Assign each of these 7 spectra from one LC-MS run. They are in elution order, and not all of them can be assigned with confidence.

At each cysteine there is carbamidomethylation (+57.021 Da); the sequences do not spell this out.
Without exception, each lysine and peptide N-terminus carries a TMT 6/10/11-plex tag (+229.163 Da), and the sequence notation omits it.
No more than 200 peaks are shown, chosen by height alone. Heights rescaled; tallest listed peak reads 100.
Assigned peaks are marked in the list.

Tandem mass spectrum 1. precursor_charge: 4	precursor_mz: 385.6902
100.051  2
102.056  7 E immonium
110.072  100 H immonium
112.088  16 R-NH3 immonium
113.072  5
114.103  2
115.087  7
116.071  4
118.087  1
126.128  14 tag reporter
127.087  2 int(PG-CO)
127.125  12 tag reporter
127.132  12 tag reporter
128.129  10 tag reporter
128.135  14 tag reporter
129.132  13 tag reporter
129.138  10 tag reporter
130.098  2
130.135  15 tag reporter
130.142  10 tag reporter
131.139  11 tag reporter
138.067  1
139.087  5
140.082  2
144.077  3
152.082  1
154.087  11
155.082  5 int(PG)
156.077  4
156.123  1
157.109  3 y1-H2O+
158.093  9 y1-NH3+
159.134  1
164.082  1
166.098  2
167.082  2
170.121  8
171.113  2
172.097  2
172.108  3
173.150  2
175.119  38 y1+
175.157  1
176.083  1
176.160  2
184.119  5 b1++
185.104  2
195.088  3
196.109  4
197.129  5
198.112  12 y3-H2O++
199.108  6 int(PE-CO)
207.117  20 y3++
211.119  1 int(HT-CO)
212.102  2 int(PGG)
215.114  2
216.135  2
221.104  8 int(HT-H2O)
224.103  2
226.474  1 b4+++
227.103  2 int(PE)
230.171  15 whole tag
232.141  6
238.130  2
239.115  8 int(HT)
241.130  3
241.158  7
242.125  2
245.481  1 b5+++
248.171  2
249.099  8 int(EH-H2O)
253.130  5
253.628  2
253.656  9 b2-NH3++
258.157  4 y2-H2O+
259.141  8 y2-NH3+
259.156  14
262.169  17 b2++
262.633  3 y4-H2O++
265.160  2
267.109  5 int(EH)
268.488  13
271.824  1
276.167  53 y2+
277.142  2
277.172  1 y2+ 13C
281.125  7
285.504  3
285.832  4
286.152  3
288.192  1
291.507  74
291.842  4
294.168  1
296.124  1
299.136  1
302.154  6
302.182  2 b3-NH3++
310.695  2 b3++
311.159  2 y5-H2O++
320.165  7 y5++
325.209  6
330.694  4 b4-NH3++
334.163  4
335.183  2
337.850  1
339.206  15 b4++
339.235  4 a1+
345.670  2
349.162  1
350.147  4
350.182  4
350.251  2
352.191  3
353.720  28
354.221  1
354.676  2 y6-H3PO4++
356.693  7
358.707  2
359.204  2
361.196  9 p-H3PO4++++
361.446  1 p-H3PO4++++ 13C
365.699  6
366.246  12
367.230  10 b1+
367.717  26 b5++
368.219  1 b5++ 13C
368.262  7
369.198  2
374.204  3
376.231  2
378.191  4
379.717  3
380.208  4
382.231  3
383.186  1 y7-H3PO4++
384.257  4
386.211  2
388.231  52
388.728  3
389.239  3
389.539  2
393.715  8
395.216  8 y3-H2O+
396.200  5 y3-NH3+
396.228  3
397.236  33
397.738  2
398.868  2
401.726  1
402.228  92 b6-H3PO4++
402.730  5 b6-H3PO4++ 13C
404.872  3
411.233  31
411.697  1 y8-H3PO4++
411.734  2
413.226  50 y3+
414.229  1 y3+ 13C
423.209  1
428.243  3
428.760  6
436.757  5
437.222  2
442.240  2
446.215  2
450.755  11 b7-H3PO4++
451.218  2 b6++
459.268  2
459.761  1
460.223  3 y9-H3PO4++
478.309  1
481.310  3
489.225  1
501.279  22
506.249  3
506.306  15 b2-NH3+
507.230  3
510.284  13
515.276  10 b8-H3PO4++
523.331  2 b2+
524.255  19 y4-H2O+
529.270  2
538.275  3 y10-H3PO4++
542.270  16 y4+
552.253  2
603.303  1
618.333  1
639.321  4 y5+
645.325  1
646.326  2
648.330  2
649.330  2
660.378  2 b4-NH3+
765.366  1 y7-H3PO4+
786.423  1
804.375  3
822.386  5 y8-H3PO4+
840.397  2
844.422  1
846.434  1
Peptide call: HRPGGS(ph)PEHTR - 99%
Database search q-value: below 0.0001
Observed mass: 1538.732 Da
Order not fixed by the main ion series: none

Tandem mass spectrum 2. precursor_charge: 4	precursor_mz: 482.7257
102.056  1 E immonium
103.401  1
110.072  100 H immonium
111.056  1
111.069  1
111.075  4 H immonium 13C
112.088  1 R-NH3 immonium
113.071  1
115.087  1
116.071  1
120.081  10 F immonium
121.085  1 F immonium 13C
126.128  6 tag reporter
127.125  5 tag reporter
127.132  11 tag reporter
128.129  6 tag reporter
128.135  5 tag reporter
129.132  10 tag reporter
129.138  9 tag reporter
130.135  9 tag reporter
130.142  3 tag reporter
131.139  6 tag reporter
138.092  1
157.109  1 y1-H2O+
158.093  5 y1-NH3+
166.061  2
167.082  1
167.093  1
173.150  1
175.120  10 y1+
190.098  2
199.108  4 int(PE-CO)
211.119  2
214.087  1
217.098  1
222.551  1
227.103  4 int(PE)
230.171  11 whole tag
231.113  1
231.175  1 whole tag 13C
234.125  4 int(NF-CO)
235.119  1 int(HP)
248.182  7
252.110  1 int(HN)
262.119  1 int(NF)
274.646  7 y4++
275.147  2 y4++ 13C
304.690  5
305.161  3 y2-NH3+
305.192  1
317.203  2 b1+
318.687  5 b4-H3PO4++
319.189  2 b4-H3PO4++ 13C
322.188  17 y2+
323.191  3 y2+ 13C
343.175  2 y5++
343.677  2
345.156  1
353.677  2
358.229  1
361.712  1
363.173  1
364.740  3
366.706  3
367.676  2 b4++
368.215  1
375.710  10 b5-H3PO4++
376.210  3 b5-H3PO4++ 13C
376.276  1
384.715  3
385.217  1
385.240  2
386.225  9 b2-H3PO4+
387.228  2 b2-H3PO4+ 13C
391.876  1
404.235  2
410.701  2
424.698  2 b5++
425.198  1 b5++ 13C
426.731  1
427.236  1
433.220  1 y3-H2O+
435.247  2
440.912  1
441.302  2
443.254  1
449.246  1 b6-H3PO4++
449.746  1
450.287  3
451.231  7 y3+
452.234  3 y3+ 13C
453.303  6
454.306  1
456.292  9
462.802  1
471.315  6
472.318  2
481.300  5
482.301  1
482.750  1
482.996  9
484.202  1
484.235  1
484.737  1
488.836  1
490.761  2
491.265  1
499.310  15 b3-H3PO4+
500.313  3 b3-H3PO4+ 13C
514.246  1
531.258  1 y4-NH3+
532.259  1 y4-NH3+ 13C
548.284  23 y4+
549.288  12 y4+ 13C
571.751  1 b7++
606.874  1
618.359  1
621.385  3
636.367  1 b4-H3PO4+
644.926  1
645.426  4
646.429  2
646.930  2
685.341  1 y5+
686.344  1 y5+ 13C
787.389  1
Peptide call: SS(ph)IHNFM(ox)THPEFR - 90%; S(ph)SIHNFM(ox)THPEFR - 10%
The site of the modification is ambiguous.
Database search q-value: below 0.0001
Observed mass: 1926.874 Da
Order not fixed by the main ion series: S2-H4, F6-M7

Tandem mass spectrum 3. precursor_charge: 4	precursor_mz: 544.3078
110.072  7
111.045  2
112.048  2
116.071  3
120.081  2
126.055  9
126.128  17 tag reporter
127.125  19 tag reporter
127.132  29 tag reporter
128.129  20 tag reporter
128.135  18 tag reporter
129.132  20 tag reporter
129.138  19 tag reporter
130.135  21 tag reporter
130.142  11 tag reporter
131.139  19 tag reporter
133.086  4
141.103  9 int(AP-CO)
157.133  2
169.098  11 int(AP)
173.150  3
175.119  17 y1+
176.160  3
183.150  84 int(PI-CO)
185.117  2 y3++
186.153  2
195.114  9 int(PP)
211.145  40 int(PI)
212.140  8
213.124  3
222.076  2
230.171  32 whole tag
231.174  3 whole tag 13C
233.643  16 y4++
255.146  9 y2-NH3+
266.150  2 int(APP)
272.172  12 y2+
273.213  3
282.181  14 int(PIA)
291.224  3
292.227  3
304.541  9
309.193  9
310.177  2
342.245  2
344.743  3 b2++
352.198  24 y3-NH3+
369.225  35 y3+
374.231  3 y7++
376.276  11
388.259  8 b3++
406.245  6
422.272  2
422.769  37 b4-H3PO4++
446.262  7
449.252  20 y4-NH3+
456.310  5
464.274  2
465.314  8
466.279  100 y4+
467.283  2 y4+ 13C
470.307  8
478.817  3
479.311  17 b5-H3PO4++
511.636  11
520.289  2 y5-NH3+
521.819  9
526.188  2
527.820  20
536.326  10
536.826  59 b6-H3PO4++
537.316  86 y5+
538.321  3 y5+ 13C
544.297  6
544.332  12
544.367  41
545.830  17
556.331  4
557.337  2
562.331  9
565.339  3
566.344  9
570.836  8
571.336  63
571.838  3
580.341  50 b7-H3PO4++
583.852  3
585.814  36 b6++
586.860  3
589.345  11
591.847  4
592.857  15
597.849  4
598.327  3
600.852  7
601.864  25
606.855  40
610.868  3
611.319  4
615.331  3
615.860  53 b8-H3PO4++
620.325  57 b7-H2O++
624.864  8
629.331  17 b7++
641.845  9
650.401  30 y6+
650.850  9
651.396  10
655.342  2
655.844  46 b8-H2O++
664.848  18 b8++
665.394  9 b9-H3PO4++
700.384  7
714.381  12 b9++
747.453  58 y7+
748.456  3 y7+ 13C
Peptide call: KTSS(ph)LDSAVPIAPPPR - 70%; KTS(ph)SLDSAVPIAPPPR - 25%
The site of the modification is ambiguous.
Observed mass: 2173.202 Da

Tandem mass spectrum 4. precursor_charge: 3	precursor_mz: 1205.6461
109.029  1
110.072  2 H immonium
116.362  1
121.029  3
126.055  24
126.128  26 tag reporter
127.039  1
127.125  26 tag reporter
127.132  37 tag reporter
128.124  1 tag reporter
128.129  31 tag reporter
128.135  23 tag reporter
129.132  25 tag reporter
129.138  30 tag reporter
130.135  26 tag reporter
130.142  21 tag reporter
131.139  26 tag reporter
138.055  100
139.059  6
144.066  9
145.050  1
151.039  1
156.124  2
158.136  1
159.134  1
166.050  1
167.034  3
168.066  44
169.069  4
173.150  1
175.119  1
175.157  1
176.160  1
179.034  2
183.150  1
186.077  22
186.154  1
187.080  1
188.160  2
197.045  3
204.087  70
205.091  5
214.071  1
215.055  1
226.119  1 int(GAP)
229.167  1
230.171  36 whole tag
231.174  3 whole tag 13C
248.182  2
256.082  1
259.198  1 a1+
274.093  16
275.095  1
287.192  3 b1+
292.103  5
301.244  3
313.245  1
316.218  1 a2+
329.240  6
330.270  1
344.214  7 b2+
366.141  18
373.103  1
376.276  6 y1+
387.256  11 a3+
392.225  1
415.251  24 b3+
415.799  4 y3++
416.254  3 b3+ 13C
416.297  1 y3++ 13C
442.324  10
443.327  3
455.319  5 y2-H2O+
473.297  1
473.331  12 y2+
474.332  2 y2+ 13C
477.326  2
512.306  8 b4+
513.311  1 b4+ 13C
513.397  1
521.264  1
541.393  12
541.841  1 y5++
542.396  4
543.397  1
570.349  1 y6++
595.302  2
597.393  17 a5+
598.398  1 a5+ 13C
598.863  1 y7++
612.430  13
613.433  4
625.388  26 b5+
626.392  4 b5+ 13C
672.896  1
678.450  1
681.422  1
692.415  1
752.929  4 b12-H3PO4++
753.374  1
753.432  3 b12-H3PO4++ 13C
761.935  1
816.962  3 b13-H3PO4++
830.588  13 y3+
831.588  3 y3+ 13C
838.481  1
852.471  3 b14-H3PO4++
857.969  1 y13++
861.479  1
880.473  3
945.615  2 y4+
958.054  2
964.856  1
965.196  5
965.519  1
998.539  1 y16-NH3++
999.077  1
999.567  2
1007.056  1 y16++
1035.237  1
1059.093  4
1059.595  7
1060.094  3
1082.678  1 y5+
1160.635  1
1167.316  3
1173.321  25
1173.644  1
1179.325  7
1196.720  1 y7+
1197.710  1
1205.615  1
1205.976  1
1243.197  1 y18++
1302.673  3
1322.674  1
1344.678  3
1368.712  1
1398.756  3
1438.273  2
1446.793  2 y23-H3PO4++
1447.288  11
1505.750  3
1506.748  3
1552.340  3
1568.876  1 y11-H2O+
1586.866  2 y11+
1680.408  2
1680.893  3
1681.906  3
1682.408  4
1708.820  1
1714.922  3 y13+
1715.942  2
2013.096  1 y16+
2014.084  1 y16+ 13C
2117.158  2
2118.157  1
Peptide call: GGAPLPPS(ph)GSKDQAVGAGGEFGGHDKPK - 60%; GGAPLPPSGS(ph)KDQAVGAGGEFGGHDKPK - 40%
The site of the modification is ambiguous.
Observed mass: 3613.916 Da

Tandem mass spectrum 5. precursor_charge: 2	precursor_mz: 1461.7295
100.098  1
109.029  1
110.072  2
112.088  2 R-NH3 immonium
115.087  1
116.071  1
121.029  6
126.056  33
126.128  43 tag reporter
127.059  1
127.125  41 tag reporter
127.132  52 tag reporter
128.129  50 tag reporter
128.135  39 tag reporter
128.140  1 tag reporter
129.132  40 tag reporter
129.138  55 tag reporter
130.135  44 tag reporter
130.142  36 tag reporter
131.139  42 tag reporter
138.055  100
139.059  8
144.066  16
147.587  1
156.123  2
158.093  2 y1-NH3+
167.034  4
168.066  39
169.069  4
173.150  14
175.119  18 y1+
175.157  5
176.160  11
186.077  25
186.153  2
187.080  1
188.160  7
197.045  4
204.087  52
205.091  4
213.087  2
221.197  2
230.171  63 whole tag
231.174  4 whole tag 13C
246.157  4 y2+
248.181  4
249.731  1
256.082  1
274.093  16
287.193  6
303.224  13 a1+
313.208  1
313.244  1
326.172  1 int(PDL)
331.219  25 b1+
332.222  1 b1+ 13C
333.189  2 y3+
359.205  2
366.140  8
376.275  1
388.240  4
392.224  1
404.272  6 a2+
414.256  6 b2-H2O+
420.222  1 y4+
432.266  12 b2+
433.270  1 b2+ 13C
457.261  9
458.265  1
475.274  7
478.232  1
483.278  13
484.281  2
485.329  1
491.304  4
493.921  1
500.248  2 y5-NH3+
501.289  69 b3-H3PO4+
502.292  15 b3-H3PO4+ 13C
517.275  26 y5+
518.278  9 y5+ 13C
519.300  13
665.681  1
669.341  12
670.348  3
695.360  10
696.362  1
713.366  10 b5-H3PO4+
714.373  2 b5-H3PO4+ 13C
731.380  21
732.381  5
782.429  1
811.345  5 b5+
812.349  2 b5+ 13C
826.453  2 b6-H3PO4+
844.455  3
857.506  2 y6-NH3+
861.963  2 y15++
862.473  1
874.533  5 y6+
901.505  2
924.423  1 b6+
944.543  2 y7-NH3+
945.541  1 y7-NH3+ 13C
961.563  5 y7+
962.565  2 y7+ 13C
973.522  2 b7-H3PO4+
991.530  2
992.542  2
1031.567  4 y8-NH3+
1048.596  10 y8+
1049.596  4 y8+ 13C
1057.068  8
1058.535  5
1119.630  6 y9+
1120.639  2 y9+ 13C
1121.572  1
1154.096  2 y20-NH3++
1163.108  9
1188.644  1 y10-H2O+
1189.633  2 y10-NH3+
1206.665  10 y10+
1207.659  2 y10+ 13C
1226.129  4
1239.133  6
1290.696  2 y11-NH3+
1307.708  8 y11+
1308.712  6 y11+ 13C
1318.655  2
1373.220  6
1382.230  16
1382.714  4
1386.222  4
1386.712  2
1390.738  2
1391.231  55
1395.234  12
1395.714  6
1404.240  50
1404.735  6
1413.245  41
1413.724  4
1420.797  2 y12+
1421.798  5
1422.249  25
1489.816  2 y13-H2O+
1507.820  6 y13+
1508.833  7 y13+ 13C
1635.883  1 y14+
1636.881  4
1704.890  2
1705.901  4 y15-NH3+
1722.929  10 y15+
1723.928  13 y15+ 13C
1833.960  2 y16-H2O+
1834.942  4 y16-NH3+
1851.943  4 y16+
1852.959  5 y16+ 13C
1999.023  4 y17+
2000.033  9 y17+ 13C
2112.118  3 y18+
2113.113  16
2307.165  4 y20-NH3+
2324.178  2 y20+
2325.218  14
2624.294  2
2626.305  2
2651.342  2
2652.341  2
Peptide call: TTS(ph)PDLFESQSLTSASSKPSSAR - 98%
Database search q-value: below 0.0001
Observed mass: 2921.444 Da
Order not fixed by the main ion series: P4-D5

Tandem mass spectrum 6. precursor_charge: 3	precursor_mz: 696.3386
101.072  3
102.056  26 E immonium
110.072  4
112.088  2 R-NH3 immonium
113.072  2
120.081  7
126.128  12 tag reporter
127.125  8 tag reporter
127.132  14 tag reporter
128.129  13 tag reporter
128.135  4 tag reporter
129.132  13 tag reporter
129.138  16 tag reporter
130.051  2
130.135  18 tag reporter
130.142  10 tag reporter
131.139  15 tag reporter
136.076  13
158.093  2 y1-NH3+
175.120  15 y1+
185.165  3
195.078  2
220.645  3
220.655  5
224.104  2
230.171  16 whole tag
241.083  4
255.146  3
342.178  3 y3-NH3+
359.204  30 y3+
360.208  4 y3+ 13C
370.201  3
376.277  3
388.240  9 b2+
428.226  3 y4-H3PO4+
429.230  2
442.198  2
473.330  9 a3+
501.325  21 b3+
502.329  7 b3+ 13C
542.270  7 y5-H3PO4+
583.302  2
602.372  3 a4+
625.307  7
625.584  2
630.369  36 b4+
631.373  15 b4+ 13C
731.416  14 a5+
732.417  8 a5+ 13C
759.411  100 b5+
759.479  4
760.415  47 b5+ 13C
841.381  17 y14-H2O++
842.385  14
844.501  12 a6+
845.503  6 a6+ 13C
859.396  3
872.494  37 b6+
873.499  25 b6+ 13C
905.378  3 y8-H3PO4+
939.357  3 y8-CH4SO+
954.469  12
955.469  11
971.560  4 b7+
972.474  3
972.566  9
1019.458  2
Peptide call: TGLEELVLSEM(ox)NS(ph)PSR - 98%
Observed mass: 2085.994 Da
Order not fixed by the main ion series: T1-G2, L8-S13, P14-S15

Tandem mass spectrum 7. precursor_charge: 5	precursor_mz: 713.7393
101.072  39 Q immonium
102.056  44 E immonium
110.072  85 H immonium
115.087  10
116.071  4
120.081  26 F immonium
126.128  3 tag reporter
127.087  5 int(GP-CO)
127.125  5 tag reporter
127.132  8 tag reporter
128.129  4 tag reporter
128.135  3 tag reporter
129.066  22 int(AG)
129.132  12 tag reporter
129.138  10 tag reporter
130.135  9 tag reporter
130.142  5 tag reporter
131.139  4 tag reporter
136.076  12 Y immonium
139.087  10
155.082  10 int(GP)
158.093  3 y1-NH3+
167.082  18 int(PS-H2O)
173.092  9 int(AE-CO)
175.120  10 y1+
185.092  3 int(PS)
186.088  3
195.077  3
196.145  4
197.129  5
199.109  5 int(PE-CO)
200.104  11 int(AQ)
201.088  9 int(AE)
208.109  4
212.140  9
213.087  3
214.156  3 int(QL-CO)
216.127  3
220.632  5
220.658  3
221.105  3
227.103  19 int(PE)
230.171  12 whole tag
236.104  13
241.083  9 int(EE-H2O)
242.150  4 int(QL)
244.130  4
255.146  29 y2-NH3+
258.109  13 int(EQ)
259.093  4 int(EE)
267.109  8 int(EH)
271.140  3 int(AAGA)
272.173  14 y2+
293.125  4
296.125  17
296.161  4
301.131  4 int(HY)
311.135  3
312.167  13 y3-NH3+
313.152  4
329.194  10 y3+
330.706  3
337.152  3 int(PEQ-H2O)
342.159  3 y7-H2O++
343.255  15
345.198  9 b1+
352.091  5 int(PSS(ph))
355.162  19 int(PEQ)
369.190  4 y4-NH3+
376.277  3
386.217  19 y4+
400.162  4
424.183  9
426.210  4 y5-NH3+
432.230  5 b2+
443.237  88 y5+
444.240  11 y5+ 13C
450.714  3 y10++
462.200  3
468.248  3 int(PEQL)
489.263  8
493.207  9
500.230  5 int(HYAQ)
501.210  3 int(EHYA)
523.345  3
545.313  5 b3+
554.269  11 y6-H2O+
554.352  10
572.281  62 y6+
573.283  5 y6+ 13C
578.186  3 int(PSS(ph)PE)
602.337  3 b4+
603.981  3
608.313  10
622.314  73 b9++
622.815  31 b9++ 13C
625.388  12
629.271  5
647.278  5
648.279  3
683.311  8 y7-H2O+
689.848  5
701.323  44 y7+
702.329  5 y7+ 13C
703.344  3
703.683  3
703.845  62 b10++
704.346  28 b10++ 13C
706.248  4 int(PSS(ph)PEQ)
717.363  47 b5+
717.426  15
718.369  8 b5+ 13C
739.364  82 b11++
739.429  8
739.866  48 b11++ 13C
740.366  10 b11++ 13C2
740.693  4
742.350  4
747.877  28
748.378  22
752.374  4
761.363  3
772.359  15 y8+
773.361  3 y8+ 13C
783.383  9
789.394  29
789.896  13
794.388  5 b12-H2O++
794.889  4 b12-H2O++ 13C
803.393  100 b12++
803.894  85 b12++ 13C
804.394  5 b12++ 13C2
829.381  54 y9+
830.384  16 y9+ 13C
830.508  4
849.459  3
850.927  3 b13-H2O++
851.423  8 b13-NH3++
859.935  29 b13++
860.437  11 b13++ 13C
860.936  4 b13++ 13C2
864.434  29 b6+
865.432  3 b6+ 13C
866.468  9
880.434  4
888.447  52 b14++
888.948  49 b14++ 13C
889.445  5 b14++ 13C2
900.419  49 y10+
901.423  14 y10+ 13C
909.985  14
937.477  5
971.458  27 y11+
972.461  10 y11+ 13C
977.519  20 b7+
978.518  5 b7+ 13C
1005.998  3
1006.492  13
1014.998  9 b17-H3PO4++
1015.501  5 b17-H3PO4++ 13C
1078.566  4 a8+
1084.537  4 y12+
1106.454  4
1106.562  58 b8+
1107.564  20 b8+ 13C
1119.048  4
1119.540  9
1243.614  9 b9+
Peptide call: DSLGDFIEHYAQLGPSS(ph)PEQLAAGAEEGGGPR - 80%; DSLGDFIEHYAQLGPS(ph)SPEQLAAGAEEGGGPR - 20%
The site of the modification is ambiguous.
Observed mass: 3563.660 Da

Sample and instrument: Biological source: Mus musculus. Experimental condition: method: TMT labelled, phosphopeptide enrichment, LC-MS/MS. Protease used: trypsin. Frag. method: HCD.